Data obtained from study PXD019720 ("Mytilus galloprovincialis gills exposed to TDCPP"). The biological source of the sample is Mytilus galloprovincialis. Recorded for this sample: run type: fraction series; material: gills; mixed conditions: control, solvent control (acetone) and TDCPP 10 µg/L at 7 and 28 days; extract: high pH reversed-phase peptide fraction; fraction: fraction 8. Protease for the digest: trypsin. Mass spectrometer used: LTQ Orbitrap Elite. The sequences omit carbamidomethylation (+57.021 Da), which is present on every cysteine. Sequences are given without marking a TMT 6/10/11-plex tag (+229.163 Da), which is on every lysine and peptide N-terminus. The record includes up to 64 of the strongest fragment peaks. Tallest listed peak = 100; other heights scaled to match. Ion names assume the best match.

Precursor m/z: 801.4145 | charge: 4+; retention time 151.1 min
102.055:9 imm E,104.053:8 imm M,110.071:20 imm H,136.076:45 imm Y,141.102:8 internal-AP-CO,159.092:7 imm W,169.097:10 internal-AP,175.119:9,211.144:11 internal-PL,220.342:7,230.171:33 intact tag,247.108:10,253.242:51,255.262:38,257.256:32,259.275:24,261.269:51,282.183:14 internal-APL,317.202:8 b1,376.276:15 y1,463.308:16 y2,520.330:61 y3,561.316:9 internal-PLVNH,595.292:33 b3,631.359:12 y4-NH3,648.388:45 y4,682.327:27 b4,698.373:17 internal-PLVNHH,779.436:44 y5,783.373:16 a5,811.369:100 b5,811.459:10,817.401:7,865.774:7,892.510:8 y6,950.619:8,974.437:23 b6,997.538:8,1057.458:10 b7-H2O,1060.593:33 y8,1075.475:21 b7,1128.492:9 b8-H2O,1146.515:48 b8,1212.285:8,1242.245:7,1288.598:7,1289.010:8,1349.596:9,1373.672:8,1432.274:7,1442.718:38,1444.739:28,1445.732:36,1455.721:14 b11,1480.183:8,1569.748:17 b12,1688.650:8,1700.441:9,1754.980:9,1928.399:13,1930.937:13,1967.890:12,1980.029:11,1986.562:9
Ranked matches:
1. SYDSEYTAPLVNHHIWPALMQGSK, probability 0.99
Modified residues: only the fixed ones
Share of listed intensity explained: 59%
Bonds covered: 16 of 23
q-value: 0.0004
Protein: Mitochondria-eating protein (MGAL_10B062351, A0A8B6E895)
Residues: 475-498
Species: Mytilus galloprovincialis
Measured neutral mass: 3201.629 Da
Stretches of unproven order: Y2-D3, P9-V11, H13-W16, P17-A18